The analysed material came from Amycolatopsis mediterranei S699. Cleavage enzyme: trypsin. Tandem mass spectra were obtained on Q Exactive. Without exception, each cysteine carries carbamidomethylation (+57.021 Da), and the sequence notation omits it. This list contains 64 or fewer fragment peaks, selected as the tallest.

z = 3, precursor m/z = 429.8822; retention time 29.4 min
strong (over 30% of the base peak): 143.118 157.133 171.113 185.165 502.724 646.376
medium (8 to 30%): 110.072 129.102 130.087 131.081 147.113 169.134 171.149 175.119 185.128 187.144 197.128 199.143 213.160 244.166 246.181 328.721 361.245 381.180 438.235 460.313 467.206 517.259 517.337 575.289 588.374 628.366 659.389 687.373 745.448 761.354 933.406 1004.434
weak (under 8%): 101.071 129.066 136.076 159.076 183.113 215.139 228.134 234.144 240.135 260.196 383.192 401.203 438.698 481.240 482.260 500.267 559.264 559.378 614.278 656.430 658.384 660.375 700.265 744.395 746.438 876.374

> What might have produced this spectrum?
1. AVLAGDGEHGFSK, probability 99%

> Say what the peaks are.
Imm-H at 110.07 | y1-H2O at 129.10 | y1-NH3 at 130.09 | a2 at 143.12 | y1 at 147.11 | b2 at 171.11 | y2 at 234.14 | y7²⁺ at 381.18 | y4 at 438.24 | y8²⁺ at 438.70 | y9²⁺ at 467.21 | y10²⁺ at 502.72 | y11²⁺ at 559.26 | y5 at 575.29 | y7 at 761.35 | y8 at 876.37 | y9 at 933.41 | y10 at 1004.43
Likely also present: EKTGTDPVVTLK (3+, m/z 429.91): y2 at 260.20 | y3 at 361.25 | y4 at 460.31 | b5 at 517.26 | y5 at 559.38 | y6 at 656.43